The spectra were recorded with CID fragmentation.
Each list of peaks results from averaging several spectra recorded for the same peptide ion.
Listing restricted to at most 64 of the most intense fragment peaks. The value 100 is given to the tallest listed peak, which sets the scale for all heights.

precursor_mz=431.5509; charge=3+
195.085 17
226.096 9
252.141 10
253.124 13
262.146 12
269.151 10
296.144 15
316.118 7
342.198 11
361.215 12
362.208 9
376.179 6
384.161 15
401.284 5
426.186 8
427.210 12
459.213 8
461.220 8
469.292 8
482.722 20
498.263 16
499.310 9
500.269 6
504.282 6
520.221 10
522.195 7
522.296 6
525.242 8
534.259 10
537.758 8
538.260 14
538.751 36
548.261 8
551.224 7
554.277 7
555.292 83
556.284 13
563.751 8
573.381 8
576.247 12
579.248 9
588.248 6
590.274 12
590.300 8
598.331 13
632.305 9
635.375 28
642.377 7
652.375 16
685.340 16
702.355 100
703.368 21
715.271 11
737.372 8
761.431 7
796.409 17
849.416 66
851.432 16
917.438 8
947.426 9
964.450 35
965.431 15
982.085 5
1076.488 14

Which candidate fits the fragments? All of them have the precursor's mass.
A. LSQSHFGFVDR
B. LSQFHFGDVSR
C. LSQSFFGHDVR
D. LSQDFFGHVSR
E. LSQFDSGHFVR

LSQDFFGHVSR (D). A count of matched b and y ions gives 3 for A, 5 for B, 3 for C, 9 for D and 4 for E.

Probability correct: 99%
Assignments: 262.146 [y2]; 361.215 [y3]; 498.263 [y4]; 555.292 [y5]; 702.355 [y6]; 849.416 [y7]; 964.450 [y8]; 482.722 [y8++]; 590.274 [y10++]; 538.260 [y5-NH3]; 269.151 [y5-H2O++]; 685.340 [y6-NH3]; 947.426 [y8-NH3]; 537.758 [y9-H2O++]; 426.186 [b4-H2O]; 195.085 [int(GH)]; 703.368 [y6 M+1]